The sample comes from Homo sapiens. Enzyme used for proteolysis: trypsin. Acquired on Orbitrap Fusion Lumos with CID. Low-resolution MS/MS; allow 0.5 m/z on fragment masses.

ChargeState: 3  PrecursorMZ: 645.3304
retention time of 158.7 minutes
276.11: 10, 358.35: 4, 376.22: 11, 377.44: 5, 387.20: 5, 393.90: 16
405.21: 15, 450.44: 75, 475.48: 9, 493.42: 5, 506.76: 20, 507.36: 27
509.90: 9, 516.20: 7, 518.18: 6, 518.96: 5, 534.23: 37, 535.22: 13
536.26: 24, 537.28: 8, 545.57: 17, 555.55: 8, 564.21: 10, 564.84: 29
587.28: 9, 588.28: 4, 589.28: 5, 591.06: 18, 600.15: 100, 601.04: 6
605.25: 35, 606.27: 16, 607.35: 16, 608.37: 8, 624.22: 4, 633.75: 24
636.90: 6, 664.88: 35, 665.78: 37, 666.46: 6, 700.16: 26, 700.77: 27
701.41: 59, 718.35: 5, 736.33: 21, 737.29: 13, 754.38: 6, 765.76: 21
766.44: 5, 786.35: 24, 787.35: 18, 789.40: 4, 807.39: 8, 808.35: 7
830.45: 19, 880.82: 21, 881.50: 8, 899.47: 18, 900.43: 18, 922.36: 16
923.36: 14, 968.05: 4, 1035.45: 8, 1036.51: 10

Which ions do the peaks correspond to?
m/z 276.11: y2
m/z 405.21: y3
m/z 534.23: y4
m/z 605.25: y5
m/z 736.33: y6
m/z 807.39: y7
m/z 922.36: y8
m/z 1035.45: y9
m/z 518.18: y9(2+)
m/z 587.28: b3
m/z 786.35: b5
m/z 899.47: b6
m/z 450.44: b6(2+)
m/z 506.76: b7(2+)
m/z 564.21: b8(2+)
m/z 600.15: b9(2+)
m/z 665.78: b10(2+)
m/z 700.77: b11(2+)
m/z 387.20: y3-H2O
m/z 516.20: y4-H2O
m/z 718.35: y6-H2O
m/z 789.40: y7-H2O
m/z 881.50: b6-H2O
m/z 535.22: y4+i
m/z 606.27: y5+i

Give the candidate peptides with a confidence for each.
{"[TMT6plex]-VEEQAILDAMAEETR": "99%"}

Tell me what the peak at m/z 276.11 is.
That's y2 at m/z 276.11, in other words the last 2 residues (TR), charge 1+.

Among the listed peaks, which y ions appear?
y2, y3, y4, y5, y6, y7, y8 and y9.

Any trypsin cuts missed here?
None were missed.